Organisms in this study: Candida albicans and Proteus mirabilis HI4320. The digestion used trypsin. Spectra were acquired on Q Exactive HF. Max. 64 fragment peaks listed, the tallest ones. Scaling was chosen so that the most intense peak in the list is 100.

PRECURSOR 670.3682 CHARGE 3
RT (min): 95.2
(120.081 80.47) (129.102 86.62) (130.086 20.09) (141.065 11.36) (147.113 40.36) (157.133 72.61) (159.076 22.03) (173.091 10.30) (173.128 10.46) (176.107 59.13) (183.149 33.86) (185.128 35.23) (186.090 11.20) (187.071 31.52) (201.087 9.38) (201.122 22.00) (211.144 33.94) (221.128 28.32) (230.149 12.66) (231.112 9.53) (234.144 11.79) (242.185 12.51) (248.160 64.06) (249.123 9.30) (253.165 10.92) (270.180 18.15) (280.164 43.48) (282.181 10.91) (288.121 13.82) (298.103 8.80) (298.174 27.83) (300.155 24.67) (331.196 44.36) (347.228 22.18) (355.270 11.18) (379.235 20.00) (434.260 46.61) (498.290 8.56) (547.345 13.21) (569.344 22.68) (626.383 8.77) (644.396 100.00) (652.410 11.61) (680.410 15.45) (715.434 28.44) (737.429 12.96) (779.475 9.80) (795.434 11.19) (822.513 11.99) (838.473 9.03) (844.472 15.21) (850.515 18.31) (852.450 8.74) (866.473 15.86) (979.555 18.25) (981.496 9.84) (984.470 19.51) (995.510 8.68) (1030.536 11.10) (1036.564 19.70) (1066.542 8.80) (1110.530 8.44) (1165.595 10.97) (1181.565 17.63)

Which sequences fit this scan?
LADIRPLAEGEEAPLSVTK
Match confidence: 0.99
Also possible: n/a

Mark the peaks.
129.10 is y1-H2O; 130.09 is y1-NH3; 147.11 is y1; 157.13 is a2; 159.08 is internal AD-CO; 173.09 is internal AE-CO; 173.13 is internal LS-CO; 183.15 is internal PL-CO; 185.13 is b2; 187.07 is internal AD; 201.09 is internal AE; 201.12 is internal LS; 211.14 is internal PL; 230.15 is y2-H2O; 248.16 is y2; 280.16 is internal PLS-H2O; 282.18 is internal PLA; 298.17 is internal PLS; 300.16 is b3; 347.23 is y3; 434.26 is y4; 498.29 is internal PLSVT; 547.35 is y5; 569.34 is b5; 626.38 is y6-H2O; 644.40 is y6; 715.43 is y7; 779.48 is b7; 822.51 is a8; 844.47 is y8; 850.52 is b8; 979.56 is b9; 1030.54 is y10